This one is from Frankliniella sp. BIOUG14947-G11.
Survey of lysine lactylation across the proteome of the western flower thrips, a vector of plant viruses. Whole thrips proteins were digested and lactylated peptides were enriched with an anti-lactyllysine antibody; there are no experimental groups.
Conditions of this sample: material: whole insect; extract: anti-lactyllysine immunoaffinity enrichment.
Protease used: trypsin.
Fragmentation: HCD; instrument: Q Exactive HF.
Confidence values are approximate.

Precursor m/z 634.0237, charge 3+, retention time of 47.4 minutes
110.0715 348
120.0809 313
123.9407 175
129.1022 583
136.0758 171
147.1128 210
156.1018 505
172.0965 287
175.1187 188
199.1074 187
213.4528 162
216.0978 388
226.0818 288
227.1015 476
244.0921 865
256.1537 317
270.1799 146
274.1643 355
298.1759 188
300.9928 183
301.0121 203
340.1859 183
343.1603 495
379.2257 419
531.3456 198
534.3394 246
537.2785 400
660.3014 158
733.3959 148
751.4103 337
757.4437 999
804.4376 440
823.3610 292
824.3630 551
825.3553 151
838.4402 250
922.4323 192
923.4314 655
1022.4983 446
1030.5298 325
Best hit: ASGAHLPVAPEIPEAIK[Lactyl]K (uncertain)
Neutral mass: 1899.049 Da
What each peak is: {"757.4437": "y6", "129.1022": "y1-H2O", "804.4376": "b9", "379.2257": "y6 2+", "537.2785": "b6", "216.0978": "b3", "110.0715": "immonium H", "1030.5298": "b11", "147.1128": "y1", "531.3456": "y4", "340.1859": "PEI internal", "733.3959": "b8"}